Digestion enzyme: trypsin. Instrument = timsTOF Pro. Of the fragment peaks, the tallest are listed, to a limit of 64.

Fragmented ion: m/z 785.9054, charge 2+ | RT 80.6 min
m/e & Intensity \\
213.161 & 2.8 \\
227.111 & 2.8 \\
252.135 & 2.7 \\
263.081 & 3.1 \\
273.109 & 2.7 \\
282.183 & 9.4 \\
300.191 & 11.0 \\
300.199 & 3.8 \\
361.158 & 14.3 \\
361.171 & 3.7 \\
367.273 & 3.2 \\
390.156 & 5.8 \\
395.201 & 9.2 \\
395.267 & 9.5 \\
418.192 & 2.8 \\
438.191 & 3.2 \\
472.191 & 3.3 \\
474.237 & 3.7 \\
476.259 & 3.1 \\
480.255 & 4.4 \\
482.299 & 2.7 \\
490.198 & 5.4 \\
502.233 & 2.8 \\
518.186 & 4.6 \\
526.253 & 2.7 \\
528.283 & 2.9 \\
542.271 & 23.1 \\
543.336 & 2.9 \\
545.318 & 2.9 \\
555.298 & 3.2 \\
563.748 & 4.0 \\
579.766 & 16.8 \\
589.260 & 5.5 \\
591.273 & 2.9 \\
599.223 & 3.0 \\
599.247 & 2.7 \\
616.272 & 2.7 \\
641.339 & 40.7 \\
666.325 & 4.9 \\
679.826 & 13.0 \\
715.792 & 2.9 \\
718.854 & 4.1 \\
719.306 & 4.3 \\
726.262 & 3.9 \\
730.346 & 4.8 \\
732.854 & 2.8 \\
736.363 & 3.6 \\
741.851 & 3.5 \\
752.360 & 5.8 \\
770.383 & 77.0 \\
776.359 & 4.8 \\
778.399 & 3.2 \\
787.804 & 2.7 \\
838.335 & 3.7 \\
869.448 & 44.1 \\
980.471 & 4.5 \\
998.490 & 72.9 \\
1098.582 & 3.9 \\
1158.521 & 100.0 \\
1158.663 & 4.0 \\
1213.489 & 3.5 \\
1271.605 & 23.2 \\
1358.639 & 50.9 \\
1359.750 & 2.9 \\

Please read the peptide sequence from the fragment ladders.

For the precursor at m/z 785.9054 in charge state 2+, the neutral mass is 1569.796 Da.

y series, read from the C-terminus, beginning at water plus a proton (19.018):
y? 395.201: +376.183 = residues left unassigned
y? 542.271: +147.070 = F
y? 641.339: +99.068 = V
y? 770.383: +129.044 = E
y? 869.448: +99.065 = V
y? 998.490: +129.042 = E
y? 1158.521: +160.031 = C(+57.02)
y? 1271.605: +113.084 = L/I
y? 1358.639: +87.034 = S
How far from the last y ion to MH+? 212.16 = a gap, perhaps L/I + V

With a proton (1.007) as the starting point, the b ladder from the N-terminus reads:
b2 213.161: +212.154 = a gap, perhaps L/I + V
b3 300.191: +87.030 = S

That gives [212.154]SLC[Carbamidomethyl]EVEVF[376.183]; these steps do not settle the rest. L stands for leucine or isoleucine, which have the same mass.

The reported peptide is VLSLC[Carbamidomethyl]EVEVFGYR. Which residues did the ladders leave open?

The gap of 212.154 is VL, calculated 212.152.
The gap of 376.183 is GYR, calculated 376.186.
Whole peptide: calculated 1569.786 Da, measured 1569.796.

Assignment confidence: confident, 99%
Assigned peaks: b2 213.161, b3-H2O 282.183, b3 300.191, y3 395.201, b4-H2O 395.267, LSLC[Carbamidomethyl] internal 474.237, SLC[Carbamidomethyl]E internal 490.198, LC[Carbamidomethyl]EV internal 502.233, y4 542.271, b5-H2O 555.298, y9++ 579.766, y5 641.339, y11++ 679.826, y12++ 736.363, y6 770.383, y7 869.448, y8-H2O 980.471, y8 998.490, y9 1158.521, y10 1271.605, y11 1358.639